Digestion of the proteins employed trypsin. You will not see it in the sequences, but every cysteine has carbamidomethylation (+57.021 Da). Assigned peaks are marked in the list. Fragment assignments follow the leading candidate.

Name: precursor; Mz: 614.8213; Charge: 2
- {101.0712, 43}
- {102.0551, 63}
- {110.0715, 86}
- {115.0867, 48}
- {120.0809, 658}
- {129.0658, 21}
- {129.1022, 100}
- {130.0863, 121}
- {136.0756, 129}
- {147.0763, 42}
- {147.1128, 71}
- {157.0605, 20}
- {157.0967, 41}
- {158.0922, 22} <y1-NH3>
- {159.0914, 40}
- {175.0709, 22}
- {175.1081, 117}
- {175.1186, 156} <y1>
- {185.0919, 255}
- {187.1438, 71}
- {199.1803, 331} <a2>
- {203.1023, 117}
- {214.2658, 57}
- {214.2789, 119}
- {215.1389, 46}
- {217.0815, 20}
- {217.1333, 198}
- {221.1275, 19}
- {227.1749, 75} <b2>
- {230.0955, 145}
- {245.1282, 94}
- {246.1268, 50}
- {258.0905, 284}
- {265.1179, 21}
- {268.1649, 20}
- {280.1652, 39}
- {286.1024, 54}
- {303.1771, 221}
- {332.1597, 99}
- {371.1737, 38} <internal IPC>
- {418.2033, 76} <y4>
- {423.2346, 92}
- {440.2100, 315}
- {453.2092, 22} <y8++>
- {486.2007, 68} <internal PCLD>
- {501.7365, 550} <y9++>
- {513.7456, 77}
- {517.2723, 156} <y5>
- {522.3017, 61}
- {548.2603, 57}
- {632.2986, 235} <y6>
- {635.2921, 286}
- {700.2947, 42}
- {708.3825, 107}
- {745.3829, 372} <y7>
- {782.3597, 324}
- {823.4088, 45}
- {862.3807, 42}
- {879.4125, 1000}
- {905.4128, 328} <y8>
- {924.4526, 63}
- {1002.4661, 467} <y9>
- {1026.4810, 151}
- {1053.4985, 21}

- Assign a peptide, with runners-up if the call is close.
  IIPCLDVADGR - probable, 95%

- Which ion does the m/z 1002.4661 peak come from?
  The ion y9 gives the peak at m/z 1002.4661; it corresponds to the last 9 residues (PCLDVADGR), charge 1+.

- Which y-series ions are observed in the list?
  y1, y4, y5, y6, y7, y8 and y9.